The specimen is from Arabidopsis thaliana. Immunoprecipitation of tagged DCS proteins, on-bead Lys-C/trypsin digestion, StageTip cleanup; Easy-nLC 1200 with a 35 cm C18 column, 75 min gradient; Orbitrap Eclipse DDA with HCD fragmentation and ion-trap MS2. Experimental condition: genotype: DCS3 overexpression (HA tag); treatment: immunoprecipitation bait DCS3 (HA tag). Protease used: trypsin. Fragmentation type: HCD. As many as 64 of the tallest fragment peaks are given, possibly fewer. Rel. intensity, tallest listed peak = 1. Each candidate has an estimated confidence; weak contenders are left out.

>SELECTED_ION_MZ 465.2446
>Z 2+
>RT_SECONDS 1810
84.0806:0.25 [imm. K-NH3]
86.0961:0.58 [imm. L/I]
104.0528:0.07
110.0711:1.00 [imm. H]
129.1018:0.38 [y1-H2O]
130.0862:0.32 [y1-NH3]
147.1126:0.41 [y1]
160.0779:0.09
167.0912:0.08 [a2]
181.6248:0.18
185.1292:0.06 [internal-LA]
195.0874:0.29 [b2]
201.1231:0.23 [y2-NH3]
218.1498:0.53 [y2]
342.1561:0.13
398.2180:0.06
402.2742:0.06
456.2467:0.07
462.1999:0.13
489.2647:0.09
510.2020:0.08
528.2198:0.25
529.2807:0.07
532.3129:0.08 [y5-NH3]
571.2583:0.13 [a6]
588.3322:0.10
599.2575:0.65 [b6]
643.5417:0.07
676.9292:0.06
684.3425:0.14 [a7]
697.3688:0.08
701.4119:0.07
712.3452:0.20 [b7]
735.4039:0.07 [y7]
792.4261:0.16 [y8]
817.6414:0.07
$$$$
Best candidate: HGDAAFLAK
Estimated confidence: 0.98
Molecular formula: C42H64N12O12
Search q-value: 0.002
Neutral mass: 928.475 Da
Residues whose order the peaks leave open: D3-F6